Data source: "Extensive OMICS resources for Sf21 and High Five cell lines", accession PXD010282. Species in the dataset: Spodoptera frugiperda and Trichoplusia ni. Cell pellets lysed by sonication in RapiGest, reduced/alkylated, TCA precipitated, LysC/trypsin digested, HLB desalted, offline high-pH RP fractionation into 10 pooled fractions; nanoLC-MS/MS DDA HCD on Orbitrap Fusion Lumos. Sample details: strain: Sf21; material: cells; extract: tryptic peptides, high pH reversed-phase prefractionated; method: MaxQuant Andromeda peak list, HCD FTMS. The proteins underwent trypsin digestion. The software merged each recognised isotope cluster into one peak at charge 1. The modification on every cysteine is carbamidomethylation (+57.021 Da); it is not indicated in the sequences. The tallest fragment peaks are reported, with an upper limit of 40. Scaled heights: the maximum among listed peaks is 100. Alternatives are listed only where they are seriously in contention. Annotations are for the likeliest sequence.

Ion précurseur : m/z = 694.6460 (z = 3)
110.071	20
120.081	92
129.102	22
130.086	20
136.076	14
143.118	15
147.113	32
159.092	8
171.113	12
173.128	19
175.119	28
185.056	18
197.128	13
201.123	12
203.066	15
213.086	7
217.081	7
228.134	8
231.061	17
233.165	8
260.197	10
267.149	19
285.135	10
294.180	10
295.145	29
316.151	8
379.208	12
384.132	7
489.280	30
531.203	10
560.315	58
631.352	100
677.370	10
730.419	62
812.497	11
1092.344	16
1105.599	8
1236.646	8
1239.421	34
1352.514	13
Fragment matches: 175.119 (y1+), 489.280 (y4+), 560.315 (y5+), 631.352 (y6+), 730.419 (y7+), 1105.599 (y10+), 1236.646 (y11+), 231.061 (b2+), 1239.421 (b10+), 1352.514 (b11+), 203.066 (a2+), 143.118 (VA-CO internal), 171.113 (VA internal), 217.081 (DT internal), 228.134 (NL internal), 285.135 (FH internal), 384.132 (HMD internal), 531.203 (N(deam)FHM internal), 110.071 (H immonium), 120.081 (F immonium)
Ranked matches:
1. DDDTN(deam)FHMDFIVAASNLR - highly likely
Modified residues: deamidation on N5; Monoisotopic mass: 2080.9160 Da; Intensity explained: 65%; Backbone bonds with an ion: 9 of 17; Precursor neutral mass: 2080.916 Da; Order taken from the database: D3-H7, D9-F10, S15-L17